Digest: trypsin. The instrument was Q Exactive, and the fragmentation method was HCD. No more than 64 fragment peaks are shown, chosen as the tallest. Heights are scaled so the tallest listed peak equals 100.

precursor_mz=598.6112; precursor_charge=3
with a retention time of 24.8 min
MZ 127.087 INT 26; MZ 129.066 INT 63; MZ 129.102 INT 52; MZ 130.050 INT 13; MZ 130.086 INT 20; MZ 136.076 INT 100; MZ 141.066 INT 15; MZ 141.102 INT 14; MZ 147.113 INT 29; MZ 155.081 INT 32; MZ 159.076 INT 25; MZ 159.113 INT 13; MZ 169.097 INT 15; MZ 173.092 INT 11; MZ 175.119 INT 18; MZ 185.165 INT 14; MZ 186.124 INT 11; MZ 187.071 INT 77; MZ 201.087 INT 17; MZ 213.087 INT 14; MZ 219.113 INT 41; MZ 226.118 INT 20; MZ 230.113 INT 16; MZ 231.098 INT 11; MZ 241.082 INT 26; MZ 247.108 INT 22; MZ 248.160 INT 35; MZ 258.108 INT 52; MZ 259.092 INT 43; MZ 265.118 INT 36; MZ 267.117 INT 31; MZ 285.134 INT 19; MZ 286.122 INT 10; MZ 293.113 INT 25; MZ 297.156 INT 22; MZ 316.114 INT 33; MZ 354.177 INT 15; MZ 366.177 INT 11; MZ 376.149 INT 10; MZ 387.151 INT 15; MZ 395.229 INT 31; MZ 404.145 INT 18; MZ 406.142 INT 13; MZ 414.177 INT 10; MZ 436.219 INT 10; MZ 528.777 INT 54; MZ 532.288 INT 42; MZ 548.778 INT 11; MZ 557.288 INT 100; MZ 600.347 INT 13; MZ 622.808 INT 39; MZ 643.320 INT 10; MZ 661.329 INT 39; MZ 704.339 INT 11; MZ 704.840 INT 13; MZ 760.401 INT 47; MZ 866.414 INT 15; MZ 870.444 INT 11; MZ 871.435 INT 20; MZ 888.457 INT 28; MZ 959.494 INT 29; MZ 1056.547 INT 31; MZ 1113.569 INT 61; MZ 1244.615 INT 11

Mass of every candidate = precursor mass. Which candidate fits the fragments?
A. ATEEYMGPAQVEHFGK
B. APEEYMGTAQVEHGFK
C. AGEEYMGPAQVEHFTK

Best fit: C
Compare the matched b and y ions: 2 for A, 2 for B and 18 for C.

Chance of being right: 99%
Assigned peaks: 136.076 = immonium Y | 557.288 = y10(2+) | 187.071 = GE internal | 129.066 = b2 | 1113.569 = y10 | 528.777 = y9(2+) | 129.102 = y1-H2O | 258.108 = b3 | 760.401 = y6 | 259.092 = EE internal | 532.288 = y4 | 661.329 = y5 | 622.808 = y11(2+) | 265.118 = EY-CO internal | 248.160 = y2 | 316.114 = GEE internal | 155.081 = GP internal | 395.229 = y3 | 1056.547 = y9 | 959.494 = y8 | 147.113 = y1 | 888.457 = y7 | 241.082 = EE-H2O internal | 127.087 = GP-CO internal | 159.076 = GE-CO internal | 293.113 = EY internal | 297.156 = PAQ internal | 130.086 = y1-NH3 | 226.118 = GPA internal | 871.435 = y7-NH3 | 285.134 = HF internal | 230.113 = a3 | 354.177 = GPAQ internal | 387.151 = b4 | 169.097 = PA internal | 141.102 = PA-CO internal | 704.840 = y12(2+) iso1 | 1244.615 = y11 | 366.177 = VEH internal | 870.444 = y7-H2O | 704.339 = y12(2+) | 548.778 = y10-NH3(2+) | 231.098 = EE-CO internal | 286.122 = MGP internal | 414.177 = EHF internal | 643.320 = y5-H2O | 436.219 = y7-NH3(2+)